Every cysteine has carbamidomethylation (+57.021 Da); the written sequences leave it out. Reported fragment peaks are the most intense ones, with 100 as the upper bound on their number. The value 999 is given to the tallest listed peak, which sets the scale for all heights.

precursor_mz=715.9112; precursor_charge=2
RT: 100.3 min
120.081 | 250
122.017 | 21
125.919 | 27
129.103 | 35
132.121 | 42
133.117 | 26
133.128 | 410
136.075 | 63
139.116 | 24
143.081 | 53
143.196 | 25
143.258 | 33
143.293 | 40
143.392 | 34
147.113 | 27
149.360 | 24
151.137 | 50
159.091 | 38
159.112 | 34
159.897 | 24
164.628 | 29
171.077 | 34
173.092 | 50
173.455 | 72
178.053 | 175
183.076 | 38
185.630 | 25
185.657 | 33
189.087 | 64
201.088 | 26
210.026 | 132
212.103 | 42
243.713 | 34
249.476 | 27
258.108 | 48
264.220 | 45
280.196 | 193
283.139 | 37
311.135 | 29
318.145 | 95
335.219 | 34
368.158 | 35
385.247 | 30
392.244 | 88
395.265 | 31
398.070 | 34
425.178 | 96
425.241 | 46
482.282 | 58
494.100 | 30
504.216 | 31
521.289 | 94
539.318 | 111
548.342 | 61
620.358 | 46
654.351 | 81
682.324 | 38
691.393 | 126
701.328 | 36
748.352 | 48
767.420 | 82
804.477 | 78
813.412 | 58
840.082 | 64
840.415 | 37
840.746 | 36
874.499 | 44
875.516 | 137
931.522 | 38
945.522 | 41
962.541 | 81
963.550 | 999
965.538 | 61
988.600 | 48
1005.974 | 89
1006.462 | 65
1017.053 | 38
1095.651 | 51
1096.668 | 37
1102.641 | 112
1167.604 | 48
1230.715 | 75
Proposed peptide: STFK[Label:2H(4)]PVIDGSMLK[Label:2H(4)]
Assignment confidence: 0.99
Modifications: a SILAC label on K4 and a SILAC label on K13; Calculated monoisotopic mass: 1429.8091 Da; Precursor error: -0.8 ppm; Explained intensity: 44%; Bond coverage: 9 of 12; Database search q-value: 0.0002; Source protein: MAP7 domain-containing protein 3 (MAP7D3, Q8IWC1); Residues: 52-64; Organism: Homo sapiens; Observed mass: 1429.808 Da
Peak assignments: 963.550 [y9], 133.128 [y1-H2O], 120.081 [F immonium], 539.318 [y5], 318.145 [b3-H2O], 767.420 [y7], 654.351 [y6], 189.087 [b2], 548.342 [y10++], 482.282 [y9++], 1095.651 [y10], 151.137 [y1], 1167.604 [b11], 425.241 [y8-NH3++], 264.220 [y2], 874.499 [b8-H2O], 945.522 [y9-H2O], 931.522 [b9-H2O], 171.077 [b2-H2O], 395.265 [y3]

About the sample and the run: This sample is of Homo sapiens origin. The sample: strain: HEK293T; material: cells; extract: FLAG pull-down of PP7-tagged RNA. Protein digestion was performed with trypsin. These are HCD spectra acquired on Orbitrap Fusion.